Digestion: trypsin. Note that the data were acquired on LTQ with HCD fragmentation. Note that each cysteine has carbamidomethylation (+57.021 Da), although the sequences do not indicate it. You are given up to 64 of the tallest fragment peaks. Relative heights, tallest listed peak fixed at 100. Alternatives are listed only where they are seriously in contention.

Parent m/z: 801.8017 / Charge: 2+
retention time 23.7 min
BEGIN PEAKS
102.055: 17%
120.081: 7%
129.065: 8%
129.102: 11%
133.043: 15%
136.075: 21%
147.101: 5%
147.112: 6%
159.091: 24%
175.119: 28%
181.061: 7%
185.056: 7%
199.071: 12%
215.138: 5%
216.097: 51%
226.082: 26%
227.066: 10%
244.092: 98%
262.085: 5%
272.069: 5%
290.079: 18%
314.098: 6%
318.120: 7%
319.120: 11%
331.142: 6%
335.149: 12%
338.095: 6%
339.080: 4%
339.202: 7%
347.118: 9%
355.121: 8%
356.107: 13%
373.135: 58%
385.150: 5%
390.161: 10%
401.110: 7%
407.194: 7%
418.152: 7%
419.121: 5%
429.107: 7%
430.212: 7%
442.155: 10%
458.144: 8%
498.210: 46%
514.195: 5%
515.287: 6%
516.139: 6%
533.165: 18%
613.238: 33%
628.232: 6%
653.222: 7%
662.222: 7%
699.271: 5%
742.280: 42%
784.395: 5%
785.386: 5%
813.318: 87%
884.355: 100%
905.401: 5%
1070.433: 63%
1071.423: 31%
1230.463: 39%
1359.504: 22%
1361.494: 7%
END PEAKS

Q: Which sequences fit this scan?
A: NEECWAAEDYCR (high, 99%)

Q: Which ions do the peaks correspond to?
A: Imm-E = 102.055, Imm-C(cam) = 133.043, Imm-Y = 136.075, Imm-W = 159.091, y_1 = 175.119, a_2 = 216.097, b_2-H2O = 226.082, b_2-NH3 = 227.066, b_2 = 244.092, int. EC-CO = 262.085, int. EC-H2O = 272.069, int. EC = 290.079, y_2-NH3 = 318.120, int. CW-CO = 319.120, y_2 = 335.149, int. CW = 347.118, b_3-H2O = 355.121, b_3-NH3 = 356.107, b_3 = 373.135, int. EEC-H2O = 401.110, int. CWA = 418.152, int. EEC = 419.121, y_3 = 498.210, b_4-NH3 = 516.139, b_4 = 533.165, y_4 = 613.238, y_5 = 742.280, y_6 = 813.318, y_7 = 884.355, y_8 = 1070.433, y_9 = 1230.463, y_10 = 1359.504

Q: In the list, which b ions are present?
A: b2, b3 and b4.

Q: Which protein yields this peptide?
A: NAD-dependent epimerase/dehydratase domain-containing protein (At5g58490, A0A178UP34), residues 146 to 157 (not unique: other genes encoding it, 1).